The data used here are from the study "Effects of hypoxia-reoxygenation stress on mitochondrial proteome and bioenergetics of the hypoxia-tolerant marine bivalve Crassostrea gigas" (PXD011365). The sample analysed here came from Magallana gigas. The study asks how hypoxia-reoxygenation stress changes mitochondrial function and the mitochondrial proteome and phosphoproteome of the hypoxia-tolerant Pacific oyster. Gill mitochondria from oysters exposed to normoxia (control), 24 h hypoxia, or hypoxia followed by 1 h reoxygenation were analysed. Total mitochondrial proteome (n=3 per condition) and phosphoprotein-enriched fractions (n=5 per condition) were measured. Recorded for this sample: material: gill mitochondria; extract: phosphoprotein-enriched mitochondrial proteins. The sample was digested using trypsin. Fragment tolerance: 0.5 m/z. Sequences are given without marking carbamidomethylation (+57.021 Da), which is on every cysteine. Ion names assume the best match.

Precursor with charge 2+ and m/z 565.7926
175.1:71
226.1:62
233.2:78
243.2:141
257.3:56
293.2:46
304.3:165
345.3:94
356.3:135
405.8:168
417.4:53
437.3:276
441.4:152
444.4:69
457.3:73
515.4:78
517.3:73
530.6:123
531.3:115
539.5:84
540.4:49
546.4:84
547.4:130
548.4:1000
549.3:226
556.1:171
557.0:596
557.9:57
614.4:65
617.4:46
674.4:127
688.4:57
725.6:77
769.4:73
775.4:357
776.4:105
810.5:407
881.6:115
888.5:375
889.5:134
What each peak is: y1 +R 175.1; y2 +E 304.3; y3 +L 417.4; y4 +E 546.4; y5 +Q 674.4; y6 +T 775.4; y7 +L 888.5; b2 +NQ 243.2; b3 +L 356.3; b4 +T 457.3; b2-NH3 226.1; b7-NH3 810.5; parent-H2O^2+ 557.0; y6 isotope 776.4; y7 isotope 889.5
Top candidate: NQLTQELER [confident]
Modifications: none | Monoisotopic mass: 1129.5728 Da | Matched intensity: 45% | Backbone bonds with an ion: 7 of 8 | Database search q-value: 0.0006 | Observed mass: 1129.571 Da | Order not fixed by the main ion series: N1-Q2